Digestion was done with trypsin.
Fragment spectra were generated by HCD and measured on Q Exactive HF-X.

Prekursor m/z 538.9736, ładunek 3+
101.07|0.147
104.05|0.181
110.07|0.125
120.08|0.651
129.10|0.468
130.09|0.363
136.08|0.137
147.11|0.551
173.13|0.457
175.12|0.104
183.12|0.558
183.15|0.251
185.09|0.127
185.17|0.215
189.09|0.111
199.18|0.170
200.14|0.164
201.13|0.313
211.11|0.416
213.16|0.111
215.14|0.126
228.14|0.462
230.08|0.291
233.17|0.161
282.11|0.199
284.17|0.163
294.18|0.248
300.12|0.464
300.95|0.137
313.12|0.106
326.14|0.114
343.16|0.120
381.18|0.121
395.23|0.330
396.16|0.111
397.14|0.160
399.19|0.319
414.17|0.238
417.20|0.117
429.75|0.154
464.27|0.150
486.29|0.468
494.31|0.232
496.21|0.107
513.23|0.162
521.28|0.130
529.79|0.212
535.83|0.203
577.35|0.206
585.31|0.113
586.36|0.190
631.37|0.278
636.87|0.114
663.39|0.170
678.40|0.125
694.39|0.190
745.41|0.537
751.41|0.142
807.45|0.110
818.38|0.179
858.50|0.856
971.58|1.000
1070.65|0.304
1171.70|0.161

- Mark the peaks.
  y1 147.11; y2 294.18; y3 395.23; y4 494.31; y5 631.37; y6 745.41; y7 858.50; y7^2 429.75; y8 971.58; y8^2 486.29; y9 1070.65; y9^2 535.83; y10 1171.70; y10^2 586.36; y11^2 636.87; y12^2 694.39; y13^2 751.41; b2 228.14; b3 343.16; y1-H2O 129.10; y1-NH3 130.09; y10-H2O^2 577.35; b2-NH3 211.11; b3-NH3 326.14; a2 200.14; int TV-CO 173.13; int TV-H2O 183.12; int VI-CO 185.17; int TV 201.13; int VI 213.16; int ND 230.08; int DTTV 417.20; int LNHV 464.27; imm H 110.07; imm F 120.08

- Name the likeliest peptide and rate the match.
  1. LNDTTVILNHVTFK, probability 99%

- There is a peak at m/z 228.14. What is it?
  The ion at m/z 228.14 is b2, corresponding to the first 2 residues (LN), charge 1+.

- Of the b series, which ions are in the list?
  b2 and b3.

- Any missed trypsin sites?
  No missed cleavages.